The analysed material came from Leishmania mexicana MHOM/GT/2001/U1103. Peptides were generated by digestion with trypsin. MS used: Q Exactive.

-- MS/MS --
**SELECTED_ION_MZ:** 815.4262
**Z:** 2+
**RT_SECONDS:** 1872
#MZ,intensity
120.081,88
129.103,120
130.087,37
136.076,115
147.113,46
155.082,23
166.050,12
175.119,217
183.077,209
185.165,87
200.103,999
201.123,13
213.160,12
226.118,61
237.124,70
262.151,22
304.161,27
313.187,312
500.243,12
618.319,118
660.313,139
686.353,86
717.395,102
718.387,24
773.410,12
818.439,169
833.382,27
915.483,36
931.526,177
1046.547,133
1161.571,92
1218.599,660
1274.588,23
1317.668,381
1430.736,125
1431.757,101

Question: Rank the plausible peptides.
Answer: AQIVGDDLTVTNVER [very high]

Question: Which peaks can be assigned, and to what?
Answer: 175.119 [y1], 183.077 [b2-17], 185.165 [internal-IV-28], 200.103 [b2], 201.123 [internal-TV], 213.160 [internal-IV], 304.161 [y2], 313.187 [b3], 500.243 [y4-17], 618.319 [y5], 717.395 [y6], 818.439 [y7], 931.526 [y8], 1046.547 [y9], 1161.571 [y10], 1218.599 [y11], 1317.668 [y12], 1430.736 [y13]

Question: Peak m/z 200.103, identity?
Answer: The ion b2 gives the peak at m/z 200.103; it corresponds to the first 2 residues (AQ), charge 1+.